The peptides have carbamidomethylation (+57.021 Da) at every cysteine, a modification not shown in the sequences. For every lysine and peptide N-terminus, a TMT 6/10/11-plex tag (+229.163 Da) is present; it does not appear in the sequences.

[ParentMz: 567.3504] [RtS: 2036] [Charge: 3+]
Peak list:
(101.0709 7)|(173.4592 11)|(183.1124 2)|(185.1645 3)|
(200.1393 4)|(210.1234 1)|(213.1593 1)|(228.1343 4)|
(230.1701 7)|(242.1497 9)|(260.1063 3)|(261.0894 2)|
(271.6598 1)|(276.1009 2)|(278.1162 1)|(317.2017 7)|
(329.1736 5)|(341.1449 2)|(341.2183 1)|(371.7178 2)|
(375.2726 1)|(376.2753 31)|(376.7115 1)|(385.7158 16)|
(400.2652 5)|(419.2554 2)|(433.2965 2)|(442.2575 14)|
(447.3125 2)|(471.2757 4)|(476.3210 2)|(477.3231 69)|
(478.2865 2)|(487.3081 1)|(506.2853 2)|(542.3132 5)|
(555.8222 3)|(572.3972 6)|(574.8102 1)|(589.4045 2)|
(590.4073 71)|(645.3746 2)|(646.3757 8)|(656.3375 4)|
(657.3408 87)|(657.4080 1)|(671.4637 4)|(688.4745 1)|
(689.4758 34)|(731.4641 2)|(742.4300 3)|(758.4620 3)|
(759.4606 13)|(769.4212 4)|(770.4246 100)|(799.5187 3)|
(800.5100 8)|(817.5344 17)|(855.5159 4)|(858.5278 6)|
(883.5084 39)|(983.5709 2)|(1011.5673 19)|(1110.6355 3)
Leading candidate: SPGADLLQVLTK (prob. 0.99)
Modified residues: only the fixed ones
Calculated monoisotopic mass: 1699.0286 Da
Protein match: Triokinase/FMN cyclase (TKFC, Q3LXA3)
Location: 511-522
Residues the ladder does not order: P2-G3
Ion assignments: b6 (770.4246); b5 (657.3408); y3 (590.4073); y2 (477.3231); b7 (883.5084); y4 (689.4758); y1 (376.2753); b8 (1011.5673); y5 (817.5344); int LQ (242.1497); y5-NH3 (800.5100); b1 (317.2017); imm. Q (101.0709); cleaved tag (230.1701); y3-H2O (572.3972); y5-H2O^2 (400.2652); b4 (542.3132); int QV-CO (200.1393); a7 (855.5159); int QV (228.1343); b3 (471.2757); y4-H2O (671.4637); b9 (1110.6355); a6 (742.4300); int VL-CO (185.1645); y5-H2O (799.5187); a8 (983.5709); int PGAD (341.1449); int LQV (341.2183); int VL (213.1593)

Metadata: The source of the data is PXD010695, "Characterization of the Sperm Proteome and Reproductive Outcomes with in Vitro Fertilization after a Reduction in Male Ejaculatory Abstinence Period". Material from Homo sapiens was analysed. Experimental condition: material: sperm from semen; clinical group: normal. Enzyme used for proteolysis: trypsin. Measured on Orbitrap Fusion (HCD).